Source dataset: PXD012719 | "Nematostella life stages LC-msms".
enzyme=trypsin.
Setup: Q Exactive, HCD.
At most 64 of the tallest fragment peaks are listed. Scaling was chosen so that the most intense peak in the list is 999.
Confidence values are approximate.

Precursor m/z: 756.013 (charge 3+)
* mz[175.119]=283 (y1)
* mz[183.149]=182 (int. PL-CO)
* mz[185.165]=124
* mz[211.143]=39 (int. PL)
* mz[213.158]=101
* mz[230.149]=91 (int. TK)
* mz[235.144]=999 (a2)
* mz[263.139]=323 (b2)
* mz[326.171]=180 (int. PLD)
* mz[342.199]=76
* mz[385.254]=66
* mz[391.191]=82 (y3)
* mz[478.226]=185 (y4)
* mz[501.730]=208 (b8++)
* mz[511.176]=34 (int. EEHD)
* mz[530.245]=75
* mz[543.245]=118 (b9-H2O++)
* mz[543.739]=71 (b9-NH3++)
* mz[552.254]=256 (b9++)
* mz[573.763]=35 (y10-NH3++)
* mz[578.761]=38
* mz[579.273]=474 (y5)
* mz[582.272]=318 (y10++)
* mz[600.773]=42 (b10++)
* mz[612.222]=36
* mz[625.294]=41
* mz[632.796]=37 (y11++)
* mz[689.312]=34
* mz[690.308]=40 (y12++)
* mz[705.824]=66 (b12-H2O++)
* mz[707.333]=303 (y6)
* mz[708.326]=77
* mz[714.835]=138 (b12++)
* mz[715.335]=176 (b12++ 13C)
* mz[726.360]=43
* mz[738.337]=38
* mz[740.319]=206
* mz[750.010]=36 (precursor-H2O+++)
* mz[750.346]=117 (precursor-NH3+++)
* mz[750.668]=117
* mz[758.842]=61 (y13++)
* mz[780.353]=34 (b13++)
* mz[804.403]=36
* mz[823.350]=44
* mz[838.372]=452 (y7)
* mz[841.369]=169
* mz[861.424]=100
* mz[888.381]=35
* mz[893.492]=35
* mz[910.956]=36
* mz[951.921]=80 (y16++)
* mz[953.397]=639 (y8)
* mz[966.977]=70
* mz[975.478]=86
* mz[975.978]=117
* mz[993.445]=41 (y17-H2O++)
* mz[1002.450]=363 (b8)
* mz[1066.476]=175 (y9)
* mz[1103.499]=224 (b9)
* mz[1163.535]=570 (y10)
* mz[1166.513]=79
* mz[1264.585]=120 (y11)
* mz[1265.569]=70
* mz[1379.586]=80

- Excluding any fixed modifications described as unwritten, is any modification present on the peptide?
  The answer is no.

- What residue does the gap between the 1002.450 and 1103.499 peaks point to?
  Gap of 101.049 observed, consistent with residue mass 101.048 for threonine (T).

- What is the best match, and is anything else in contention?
  1. YVTKEEHDTPLDMQTSTDR (very strong)

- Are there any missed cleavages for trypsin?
  1 left uncut: after K4.

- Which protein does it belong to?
  4Fe-4S ferredoxin-type domain-containing protein (NEMVEDRAFT_v1g111058, A7SAJ7), residues 8 to 26.